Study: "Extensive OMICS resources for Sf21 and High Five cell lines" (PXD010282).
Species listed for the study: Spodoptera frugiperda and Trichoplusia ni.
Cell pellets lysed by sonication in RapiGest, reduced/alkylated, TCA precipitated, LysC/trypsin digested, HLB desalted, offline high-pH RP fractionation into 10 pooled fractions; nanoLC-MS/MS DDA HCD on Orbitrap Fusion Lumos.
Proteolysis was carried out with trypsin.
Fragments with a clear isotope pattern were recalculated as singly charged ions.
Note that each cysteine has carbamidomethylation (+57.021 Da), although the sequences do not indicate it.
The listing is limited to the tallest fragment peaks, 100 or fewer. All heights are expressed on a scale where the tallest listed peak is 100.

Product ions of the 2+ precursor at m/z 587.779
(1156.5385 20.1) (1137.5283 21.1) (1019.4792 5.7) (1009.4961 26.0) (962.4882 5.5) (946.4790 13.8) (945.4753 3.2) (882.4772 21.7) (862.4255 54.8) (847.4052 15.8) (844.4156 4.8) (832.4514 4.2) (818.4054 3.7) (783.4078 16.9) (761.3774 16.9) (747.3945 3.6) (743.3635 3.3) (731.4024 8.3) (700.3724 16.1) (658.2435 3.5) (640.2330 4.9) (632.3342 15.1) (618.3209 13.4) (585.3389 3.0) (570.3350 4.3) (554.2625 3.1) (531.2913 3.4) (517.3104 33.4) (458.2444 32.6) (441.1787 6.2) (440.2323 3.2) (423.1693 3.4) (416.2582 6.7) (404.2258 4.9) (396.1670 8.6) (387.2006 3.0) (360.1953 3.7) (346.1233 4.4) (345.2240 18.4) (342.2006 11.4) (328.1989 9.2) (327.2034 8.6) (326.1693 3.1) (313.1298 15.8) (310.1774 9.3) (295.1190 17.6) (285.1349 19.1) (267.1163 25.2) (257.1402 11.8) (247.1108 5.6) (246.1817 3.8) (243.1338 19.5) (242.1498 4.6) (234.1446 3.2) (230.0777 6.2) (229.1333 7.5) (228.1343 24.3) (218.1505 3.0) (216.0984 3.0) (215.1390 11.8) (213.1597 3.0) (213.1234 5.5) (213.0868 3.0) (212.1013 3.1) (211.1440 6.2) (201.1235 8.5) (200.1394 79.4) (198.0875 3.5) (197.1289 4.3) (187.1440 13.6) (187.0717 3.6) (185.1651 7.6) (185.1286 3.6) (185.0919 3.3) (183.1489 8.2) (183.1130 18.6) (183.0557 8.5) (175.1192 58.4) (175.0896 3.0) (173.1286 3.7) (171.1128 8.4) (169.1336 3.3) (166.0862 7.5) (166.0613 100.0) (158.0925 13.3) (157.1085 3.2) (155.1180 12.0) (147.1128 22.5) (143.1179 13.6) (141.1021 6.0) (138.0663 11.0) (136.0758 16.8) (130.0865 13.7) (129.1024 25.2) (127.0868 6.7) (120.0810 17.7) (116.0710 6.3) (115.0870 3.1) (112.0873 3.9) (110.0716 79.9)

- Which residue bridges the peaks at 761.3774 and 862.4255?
  A gap of 101.0481 fits threonine (T), residue mass 101.0477.

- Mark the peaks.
  175.12 y1, 404.23 y3, 517.31 y4, 632.33 y5, 761.38 y6, 862.43 y7, 1009.50 y8, 166.06 b1, 313.13 b2, 658.24 b5, 157.11 y1-H2O, 158.09 y1-NH3, 387.20 y3-NH3, 743.36 y6-H2O, 844.42 y7-H2O, 295.12 b2-H2O, 396.17 b3-H2O, 640.23 b5-H2O, 138.07 a1, 285.13 a2, 346.12 int. TED, 110.07 imm(H), 112.09 imm(R-NH3), 120.08 imm(F)

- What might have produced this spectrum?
  1. [Formyl]-HFTEDIQTR: 90%

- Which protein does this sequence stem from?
  non-specific serine/threonine protein kinase (LOC118272441, A0A2H1WXW3, Spodoptera frugiperda), residues 446 to 454; the same sequence is also encoded elsewhere (other genes: 1).